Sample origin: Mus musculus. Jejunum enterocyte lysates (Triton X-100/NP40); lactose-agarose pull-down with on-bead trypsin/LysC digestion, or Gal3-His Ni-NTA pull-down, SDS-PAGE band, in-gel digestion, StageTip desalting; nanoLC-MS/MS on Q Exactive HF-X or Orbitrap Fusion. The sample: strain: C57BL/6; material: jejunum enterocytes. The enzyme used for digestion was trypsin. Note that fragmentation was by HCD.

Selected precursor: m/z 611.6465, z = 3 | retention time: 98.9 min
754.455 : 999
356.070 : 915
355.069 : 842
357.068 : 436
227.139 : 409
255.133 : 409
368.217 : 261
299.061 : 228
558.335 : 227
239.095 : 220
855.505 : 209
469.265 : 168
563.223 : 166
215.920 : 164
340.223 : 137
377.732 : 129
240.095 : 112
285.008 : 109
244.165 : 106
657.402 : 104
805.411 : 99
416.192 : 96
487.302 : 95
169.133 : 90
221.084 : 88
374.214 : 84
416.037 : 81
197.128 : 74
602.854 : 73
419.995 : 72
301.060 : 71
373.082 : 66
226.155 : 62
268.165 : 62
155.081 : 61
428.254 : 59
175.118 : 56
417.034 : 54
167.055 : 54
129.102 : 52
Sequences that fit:
1) [+26.0157]-NFQM[+15.9949]IPGVVDGEFLPK, 0.40
Fragment annotation:
mz,ion
129.102,y1-H2O+
226.155,y2-H2O+
227.139,y2-NH3+
244.165,y2+
340.223,y3-NH3+
416.192,b3+
563.223,b4+
805.411,y7+